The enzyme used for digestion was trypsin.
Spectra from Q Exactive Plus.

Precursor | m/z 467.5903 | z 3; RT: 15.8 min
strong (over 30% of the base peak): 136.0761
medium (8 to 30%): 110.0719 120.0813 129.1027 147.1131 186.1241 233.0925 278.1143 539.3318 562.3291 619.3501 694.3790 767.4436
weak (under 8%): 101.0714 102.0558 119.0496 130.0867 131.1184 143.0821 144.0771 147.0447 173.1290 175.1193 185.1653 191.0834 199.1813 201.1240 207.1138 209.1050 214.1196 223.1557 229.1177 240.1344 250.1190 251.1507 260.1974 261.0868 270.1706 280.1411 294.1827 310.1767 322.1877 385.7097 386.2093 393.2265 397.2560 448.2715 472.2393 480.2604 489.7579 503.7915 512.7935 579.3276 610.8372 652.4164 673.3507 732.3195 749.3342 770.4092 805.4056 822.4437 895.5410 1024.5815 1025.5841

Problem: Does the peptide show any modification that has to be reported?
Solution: Modifications to report: none.

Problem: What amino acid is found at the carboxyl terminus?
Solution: Residue: lysine (K).

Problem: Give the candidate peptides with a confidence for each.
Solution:
#1 YNVEKDIAAHIK [firm, 99%]

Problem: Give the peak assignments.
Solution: 102.0558 [imm E] | 110.0719 [imm H] | 129.1027 [y1-H2O] | 130.0867 [y1-NH3] | 136.0761 [imm Y] | 143.0821 [AA internal] | 147.1131 [y1] | 186.1241 [NV-CO internal] | 201.1240 [VE-CO internal] | 209.1050 [AH internal] | 214.1196 [NV internal] | 223.1557 [HI-CO internal] | 229.1177 [VE internal] | 250.1190 [a2] | 251.1507 [HI internal] | 260.1974 [y2] | 261.0868 [b2-NH3] | 270.1706 [y5^2] | 278.1143 [b2] | 280.1411 [AAH internal] | 322.1877 [AHI internal] | 393.2265 [IAAH internal] | 397.2560 [y3] | 448.2715 [y8^2] | 472.2393 [VEKD internal] | 503.7915 [y9-H2O^2] | 512.7935 [y9^2] | 539.3318 [y5] | 562.3291 [y10^2] | 610.8372 [y11-NH3^2] | 619.3501 [y11^2] | 652.4164 [y6] | 732.3195 [b6-NH3] | 767.4436 [y7] | 895.5410 [y8] | 1024.5815 [y9] | 1025.5841 [y9 M+1]

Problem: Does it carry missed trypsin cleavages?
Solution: Yes; the enzyme missed 1, after K5.